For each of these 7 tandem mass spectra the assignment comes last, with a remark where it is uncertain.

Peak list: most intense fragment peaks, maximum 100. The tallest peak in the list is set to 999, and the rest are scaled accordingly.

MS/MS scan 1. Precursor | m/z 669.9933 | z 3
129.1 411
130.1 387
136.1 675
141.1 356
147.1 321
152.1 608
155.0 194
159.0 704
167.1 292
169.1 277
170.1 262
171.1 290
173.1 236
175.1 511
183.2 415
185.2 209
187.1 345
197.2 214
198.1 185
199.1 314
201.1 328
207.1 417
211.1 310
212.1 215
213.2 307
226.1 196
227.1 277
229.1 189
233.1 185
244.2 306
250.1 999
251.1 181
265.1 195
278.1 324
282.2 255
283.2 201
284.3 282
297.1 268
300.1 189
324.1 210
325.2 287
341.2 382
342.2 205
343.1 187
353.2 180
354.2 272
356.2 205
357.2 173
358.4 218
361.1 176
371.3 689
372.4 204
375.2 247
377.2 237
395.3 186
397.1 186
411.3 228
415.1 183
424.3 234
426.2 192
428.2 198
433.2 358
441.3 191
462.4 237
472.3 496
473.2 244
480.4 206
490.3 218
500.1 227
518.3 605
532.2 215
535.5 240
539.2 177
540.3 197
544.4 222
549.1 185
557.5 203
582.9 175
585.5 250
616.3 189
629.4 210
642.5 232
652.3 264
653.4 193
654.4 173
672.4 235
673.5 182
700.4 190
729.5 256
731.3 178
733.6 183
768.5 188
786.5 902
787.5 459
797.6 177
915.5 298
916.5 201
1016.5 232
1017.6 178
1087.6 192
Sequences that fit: {"NYPLPS(ph)PAATEGGSLTPVR picked at isotope +1": "very likely, 95%"}
Elemental formula: C85H136N23O31P | Backbone bonds with an ion: 11 of 18 | Observed mass: 2006.958 Da (M+1 peak)
Assignments: {"136.1": "imm Y", "175.1": "y1", "250.1": "a2", "278.1": "b2", "353.2": "y3-H2O", "354.2": "y3-NH3", "371.3": "y3", "372.4": "y3 isotope", "375.2": "b3", "472.3": "y4", "544.4": "y11²⁺", "672.4": "y6", "729.5": "y7", "768.5": "b15²⁺ or y8-H2O", "786.5": "y8", "787.5": "y8 isotope", "915.5": "y9", "916.5": "y9 isotope", "1016.5": "y10", "1017.6": "y10 isotope", "1087.6": "y11"}

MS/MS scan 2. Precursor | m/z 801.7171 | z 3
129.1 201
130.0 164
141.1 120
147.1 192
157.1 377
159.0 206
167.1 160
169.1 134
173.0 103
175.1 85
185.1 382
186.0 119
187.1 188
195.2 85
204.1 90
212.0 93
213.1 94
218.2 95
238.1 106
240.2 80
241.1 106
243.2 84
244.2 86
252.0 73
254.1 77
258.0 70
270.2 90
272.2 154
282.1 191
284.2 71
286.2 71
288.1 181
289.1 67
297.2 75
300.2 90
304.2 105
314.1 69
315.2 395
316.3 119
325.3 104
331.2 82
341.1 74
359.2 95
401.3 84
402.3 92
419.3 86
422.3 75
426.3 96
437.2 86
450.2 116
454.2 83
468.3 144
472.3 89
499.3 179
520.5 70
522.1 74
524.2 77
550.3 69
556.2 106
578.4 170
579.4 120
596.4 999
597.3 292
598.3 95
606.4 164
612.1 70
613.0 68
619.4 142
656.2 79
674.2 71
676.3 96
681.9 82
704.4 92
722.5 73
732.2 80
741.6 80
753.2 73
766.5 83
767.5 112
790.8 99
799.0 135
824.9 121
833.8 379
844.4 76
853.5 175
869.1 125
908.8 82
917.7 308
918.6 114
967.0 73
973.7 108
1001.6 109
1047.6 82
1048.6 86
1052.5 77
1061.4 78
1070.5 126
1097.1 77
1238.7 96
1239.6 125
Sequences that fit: {"LATGEPAS(ph)PHDSLGHSGLPPSPAK": "likely, 65%", "LATGEPASPHDS(ph)LGHSGLPPSPAK": "long shot, 30%"}
Too few site-determining ions to place the modification firmly.
Observed mass: 2402.129 Da
Assignments (top candidate): {"129.1": "y1-H2O", "147.1": "y1", "157.1": "a2", "185.1": "b2", "218.2": "y2", "286.2": "b3", "297.2": "y3-H2O", "315.2": "y3", "402.3": "y4", "454.2": "b5-H2O", "472.3": "b5", "499.3": "y5", "524.2": "y11²⁺", "596.4": "y6", "597.3": "y6 isotope", "681.9": "y14²⁺", "766.5": "y8", "799.0": "y16²⁺ or b17-H3PO4²⁺", "833.8": "y17-H3PO4²⁺", "853.5": "y9", "869.1": "y18-H3PO4²⁺", "917.7": "y19-H3PO4²⁺ or y18²⁺", "1001.6": "b20²⁺", "1047.6": "y11"}

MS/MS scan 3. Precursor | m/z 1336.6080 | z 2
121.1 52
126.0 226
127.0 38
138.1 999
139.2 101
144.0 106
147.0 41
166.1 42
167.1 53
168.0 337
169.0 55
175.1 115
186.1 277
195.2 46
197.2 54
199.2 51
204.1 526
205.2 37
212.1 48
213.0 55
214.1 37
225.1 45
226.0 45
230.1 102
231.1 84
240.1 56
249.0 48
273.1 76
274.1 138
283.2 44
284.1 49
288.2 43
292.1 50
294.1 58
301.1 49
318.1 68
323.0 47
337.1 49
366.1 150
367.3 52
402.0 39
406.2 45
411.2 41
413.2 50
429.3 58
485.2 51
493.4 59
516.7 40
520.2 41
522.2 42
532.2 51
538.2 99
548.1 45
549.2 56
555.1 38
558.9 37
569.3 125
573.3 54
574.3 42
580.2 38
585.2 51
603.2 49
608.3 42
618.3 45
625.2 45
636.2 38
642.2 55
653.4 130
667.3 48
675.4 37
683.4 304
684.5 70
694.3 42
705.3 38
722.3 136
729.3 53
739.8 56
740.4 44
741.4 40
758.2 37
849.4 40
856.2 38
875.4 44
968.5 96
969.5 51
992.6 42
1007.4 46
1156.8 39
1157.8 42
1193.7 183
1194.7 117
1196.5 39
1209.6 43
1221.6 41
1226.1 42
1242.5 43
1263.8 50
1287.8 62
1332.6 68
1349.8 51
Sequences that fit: {"TQAQHSSPGEMASS(ph)PQGLDNPALLR": "toss-up, 40%", "TQAQHSSPGEMAS(ph)SPQGLDNPALLR": "long shot, 30%", "TQAQHSS(ph)PGEMASSPQGLDNPALLR": "long shot, 25%"}
Too few site-determining ions to place the modification firmly.
Observed mass: 2671.201 Da
Assignments (top candidate): {"175.1": "y1", "212.1": "b2-H2O", "213.0": "b2-NH3", "230.1": "b2", "273.1": "a3", "283.2": "b3-H2O", "284.1": "b3-NH3", "288.2": "y2", "301.1": "b3", "411.2": "b4-H2O", "429.3": "b4", "538.2": "a5", "549.2": "b5-NH3", "569.3": "y5", "636.2": "b6-NH3", "653.4": "b6", "683.4": "y6", "684.5": "y6 isotope", "722.3": "b7-H2O", "968.5": "y9", "969.5": "y9 isotope", "1193.7": "y11", "1194.7": "y11 isotope", "1349.8": "y13-H3PO4"}

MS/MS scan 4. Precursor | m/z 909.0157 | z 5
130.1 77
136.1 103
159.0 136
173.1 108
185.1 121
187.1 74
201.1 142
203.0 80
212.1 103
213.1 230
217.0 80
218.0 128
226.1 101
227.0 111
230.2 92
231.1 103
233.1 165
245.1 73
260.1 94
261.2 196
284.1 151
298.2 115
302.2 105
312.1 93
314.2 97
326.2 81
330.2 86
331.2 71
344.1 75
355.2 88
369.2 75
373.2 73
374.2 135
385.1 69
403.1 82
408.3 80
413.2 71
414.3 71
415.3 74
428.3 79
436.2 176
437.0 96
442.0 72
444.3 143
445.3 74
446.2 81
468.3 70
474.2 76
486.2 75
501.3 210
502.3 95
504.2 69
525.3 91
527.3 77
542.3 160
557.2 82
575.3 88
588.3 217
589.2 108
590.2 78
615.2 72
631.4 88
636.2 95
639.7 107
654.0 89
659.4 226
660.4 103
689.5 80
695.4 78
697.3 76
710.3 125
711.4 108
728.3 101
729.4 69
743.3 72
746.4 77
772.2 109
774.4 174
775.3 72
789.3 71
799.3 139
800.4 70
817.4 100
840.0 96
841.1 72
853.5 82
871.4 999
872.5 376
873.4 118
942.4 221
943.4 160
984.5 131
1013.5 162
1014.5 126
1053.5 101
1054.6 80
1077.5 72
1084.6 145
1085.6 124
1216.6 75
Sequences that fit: unidentified
Observed mass: 4540.042 Da

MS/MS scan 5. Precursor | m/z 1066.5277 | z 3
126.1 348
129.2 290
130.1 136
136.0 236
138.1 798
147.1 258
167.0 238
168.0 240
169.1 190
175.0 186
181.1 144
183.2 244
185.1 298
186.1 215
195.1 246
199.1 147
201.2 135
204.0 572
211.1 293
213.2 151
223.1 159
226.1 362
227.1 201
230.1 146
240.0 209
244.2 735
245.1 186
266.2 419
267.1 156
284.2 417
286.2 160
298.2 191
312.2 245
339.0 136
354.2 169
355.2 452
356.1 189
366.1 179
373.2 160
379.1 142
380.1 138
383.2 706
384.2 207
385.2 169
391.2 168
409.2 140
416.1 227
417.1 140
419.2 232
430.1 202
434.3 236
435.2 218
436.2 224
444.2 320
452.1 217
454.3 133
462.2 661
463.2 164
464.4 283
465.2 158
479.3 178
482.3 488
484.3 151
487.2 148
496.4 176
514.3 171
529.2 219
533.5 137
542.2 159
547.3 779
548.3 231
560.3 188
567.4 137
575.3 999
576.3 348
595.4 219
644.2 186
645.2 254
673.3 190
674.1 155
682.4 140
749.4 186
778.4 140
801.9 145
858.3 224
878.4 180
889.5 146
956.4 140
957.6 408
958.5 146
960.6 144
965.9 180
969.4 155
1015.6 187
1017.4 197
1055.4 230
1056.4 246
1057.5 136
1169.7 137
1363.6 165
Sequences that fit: {"AS(ph)PSHIPSVVVLPITQQGYQHEYVDQPK": "likely, 80%", "ASPS(ph)HIPSVVVLPITQQGYQHEYVDQPK": "long shot, 15%"}
Too few site-determining ions to place the modification firmly.
Observed mass: 3196.561 Da
Assignments (top candidate): {"136.0": "imm Y", "147.1": "y1", "211.1": "a2", "226.1": "y2-H2O", "244.2": "y2", "354.2": "y3-H2O", "355.2": "y3-NH3", "462.2": "b5-H3PO4", "463.2": "b5-H3PO4 isotope", "487.2": "y4", "542.2": "b5-H2O", "560.3": "b5", "575.3": "b6-H3PO4", "576.3": "b6-H3PO4 isotope", "673.3": "b6", "749.4": "y6", "878.4": "y7", "956.4": "b9", "957.6": "b10-H3PO4", "958.5": "b10-H3PO4 isotope", "965.9": "y16²⁺", "1015.6": "y8", "1055.4": "b10", "1169.7": "b12-H3PO4", "1363.6": "y11"}

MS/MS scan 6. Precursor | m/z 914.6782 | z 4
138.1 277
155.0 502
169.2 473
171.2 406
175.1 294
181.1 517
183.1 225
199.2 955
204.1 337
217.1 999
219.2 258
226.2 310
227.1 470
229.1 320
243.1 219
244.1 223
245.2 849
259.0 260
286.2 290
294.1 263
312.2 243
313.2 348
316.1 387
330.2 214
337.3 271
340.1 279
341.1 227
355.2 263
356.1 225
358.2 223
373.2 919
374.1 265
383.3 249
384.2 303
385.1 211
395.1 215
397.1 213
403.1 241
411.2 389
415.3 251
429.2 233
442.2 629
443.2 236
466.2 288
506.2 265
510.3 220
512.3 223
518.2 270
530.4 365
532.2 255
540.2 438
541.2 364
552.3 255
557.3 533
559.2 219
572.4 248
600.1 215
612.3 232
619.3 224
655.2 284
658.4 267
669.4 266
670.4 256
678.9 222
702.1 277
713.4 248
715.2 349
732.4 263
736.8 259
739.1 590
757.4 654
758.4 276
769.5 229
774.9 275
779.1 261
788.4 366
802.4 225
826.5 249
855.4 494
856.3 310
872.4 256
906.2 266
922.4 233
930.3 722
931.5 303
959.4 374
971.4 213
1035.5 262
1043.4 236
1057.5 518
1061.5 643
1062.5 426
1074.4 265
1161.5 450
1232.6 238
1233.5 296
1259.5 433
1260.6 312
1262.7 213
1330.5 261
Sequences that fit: {"VVSMLQGSGAMPTLVVEEGPVPFASDSDSLDS(ph)PTR": "very likely, 90%", "VVSMLQGSGAMPTLVVEEGPVPFASDSDSLDSPT(ph)R": "long shot, 10%"}
Too few site-determining ions to place the modification firmly.
Elemental formula: C153H248N39O58PS2 | Backbone bonds with an ion: 15 of 34 | Observed mass: 3654.684 Da
Assignments (top candidate): {"171.2": "a2", "175.1": "y1", "199.2": "b2", "286.2": "b3", "355.2": "y3-H2O", "373.2": "y3", "374.1": "y3 isotope", "442.2": "y4-H3PO4", "443.2": "y4-H3PO4 isotope", "512.3": "b5-H2O", "530.4": "b5", "540.2": "y4", "557.3": "y5-H3PO4", "655.2": "y5", "658.4": "b6", "715.2": "b7", "757.4": "y7-H3PO4", "758.4": "y7-H3PO4 isotope", "802.4": "b8", "855.4": "y7", "856.3": "y7 isotope", "872.4": "y8-H3PO4", "959.4": "y9-H3PO4", "1043.4": "y19²⁺ or b11-H2O", "1057.5": "y9", "1061.5": "b11", "1062.5": "b11 isotope", "1074.4": "y10-H3PO4", "1161.5": "y11-H3PO4", "1232.6": "y12-H3PO4", "1259.5": "y11", "1260.6": "y11 isotope", "1330.5": "y12"}

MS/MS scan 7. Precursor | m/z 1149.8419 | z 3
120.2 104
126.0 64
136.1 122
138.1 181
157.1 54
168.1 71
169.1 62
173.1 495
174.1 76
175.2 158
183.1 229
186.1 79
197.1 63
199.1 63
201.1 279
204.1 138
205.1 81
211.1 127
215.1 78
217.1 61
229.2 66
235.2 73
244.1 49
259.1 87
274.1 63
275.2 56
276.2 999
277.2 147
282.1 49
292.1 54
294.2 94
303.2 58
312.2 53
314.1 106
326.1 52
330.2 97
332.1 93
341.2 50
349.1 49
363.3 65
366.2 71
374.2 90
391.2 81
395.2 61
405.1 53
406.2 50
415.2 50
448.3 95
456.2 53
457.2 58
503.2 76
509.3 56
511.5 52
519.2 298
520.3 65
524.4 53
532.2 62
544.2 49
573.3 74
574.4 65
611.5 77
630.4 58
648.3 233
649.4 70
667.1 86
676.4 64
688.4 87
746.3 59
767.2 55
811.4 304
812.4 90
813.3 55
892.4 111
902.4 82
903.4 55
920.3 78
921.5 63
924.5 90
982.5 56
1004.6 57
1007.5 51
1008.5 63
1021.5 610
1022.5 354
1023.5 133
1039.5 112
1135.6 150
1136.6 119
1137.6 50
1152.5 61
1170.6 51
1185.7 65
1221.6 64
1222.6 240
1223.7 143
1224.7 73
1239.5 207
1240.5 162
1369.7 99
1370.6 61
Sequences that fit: {"SLFGFSGSHSYS(ph)PITVESDFSNPLYEAGDTR": "toss-up, 40%", "SLFGFSGSHSYSPITVES(ph)DFSNPLYEAGDTR": "long shot, 30%", "SLFGFSGSHSYSPIT(ph)VESDFSNPLYEAGDTR": "long shot, 25%"}
Too few site-determining ions to place the modification firmly.
Observed mass: 3446.504 Da
Assignments (top candidate): {"120.2": "imm F", "136.1": "imm Y", "173.1": "a2", "175.2": "y1", "183.1": "b2-H2O", "201.1": "b2", "259.1": "y2-NH3", "276.2": "y2", "330.2": "b3-H2O", "374.2": "y3-NH3", "391.2": "y3", "448.3": "y4", "519.2": "y5", "520.3": "y5 isotope", "630.4": "y6-H2O", "648.3": "y6", "649.4": "y6 isotope", "811.4": "y7", "812.4": "y7 isotope", "902.4": "b9-H2O", "903.4": "b9-H2O isotope", "924.5": "y8", "1004.6": "y9-NH3", "1021.5": "y9", "1022.5": "y9 isotope", "1135.6": "y10", "1136.6": "y10 isotope", "1170.6": "b11", "1222.6": "y11", "1223.7": "y11 isotope", "1239.5": "b12-H3PO4", "1240.5": "b12-H3PO4 isotope", "1369.7": "y12", "1370.6": "y12 isotope"}

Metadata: This sample is of Mus musculus origin. Spectra were acquired on Orbitrap Fusion Lumos. Fragments were measured at unit resolution, so match them within 0.5 m/z.